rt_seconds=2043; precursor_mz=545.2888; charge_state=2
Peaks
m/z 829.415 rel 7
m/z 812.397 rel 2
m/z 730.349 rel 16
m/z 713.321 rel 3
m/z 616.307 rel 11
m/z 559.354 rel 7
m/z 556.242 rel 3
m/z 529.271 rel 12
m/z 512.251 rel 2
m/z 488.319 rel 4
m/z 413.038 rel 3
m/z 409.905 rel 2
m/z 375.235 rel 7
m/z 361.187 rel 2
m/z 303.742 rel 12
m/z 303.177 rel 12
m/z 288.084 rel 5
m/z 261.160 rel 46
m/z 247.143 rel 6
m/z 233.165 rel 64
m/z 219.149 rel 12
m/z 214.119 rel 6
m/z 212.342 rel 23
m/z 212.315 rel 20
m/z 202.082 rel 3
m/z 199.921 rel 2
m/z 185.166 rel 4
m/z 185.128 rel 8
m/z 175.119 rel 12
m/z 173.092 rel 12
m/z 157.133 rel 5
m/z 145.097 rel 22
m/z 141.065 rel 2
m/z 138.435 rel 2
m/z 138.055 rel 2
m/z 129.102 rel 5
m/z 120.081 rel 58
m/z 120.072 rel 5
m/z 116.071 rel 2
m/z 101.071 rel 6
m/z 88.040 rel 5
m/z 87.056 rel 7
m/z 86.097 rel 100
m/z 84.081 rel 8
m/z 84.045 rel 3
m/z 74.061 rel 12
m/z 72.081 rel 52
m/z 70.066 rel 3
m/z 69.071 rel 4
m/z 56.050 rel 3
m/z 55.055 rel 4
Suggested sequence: IFVNSPEQR
Reliability: almost certain, 99%
Modifications: none; Monoisotopic mass: 1088.5615 Da; Share of listed intensity explained: 70%; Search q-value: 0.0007; Protein match: Peptide methionine sulfoxide reductase MsrA (msrA, A0A3F3HDE3); Organism: Fructobacillus tropaeoli; Cleavage: one end was not made by the enzyme; Order not shown by the fragments: I1-F2, P6-E7
Annotation:
70.066,immonium P
72.081,immonium V
84.045,immonium E-H2O
86.097,immonium L/I
87.056,immonium N
101.071,immonium Q
120.081,immonium F
175.119,y1
202.082,int NS
214.119,int VN
219.149,int FV-CO
233.165,a2
247.143,int FV
261.160,b2
303.177,y2
361.187,int FVN
512.251,y4-NH3
529.271,y4
616.307,y5
713.321,y6-NH3
730.349,y6
812.397,y7-NH3
829.415,y7

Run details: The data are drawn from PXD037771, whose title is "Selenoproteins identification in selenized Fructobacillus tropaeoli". The sample originates from Fructobacillus tropaeoli. Conditions of this sample: strain: CRL 2034; material: cell-free extract; medium: MRSf; time: 24 h growth; extract: size-exclusion chromatography selenium peak fraction, trypsin digest. Cleavage enzyme: trypsin. Acquisition details: instrument Q Exactive HF, fragmentation HCD.